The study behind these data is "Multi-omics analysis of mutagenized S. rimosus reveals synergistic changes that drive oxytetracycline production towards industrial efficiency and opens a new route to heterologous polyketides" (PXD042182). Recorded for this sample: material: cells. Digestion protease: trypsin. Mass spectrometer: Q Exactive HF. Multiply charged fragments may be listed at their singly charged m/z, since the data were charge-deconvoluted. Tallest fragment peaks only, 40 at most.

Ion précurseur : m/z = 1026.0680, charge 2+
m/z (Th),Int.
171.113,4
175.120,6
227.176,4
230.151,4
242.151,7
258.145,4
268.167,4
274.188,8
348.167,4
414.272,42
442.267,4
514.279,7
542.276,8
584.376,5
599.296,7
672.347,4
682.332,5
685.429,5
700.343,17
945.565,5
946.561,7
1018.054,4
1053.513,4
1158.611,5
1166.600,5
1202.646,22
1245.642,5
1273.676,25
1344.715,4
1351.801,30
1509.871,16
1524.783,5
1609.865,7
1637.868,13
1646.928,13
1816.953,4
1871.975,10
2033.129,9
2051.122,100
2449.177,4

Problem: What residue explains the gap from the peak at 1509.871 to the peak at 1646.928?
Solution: Spacing 137.057 -> histidine (H), residue mass 137.059.

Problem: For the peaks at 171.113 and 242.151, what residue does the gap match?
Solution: Gap: 71.038 | Match: alanine (A) | Residue mass: 71.037

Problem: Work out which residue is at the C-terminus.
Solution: Lysine, i.e. K.

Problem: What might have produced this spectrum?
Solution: AVAYHGTPQGALSITGLPGLK (high)

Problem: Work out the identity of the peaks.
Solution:
y4	414.272
y6	584.376
y7	685.429
y14	1351.801
y16	1509.871
y17	1646.928
b2	171.113
b3	242.151
b5	542.276
b6	599.296
b7	700.343
b11	1053.513
b12	1166.600
b16	1524.783
b17	1637.868
b7-H2O	682.332
a5	514.279
a7	672.347
a17	1609.865
internal GLP	268.167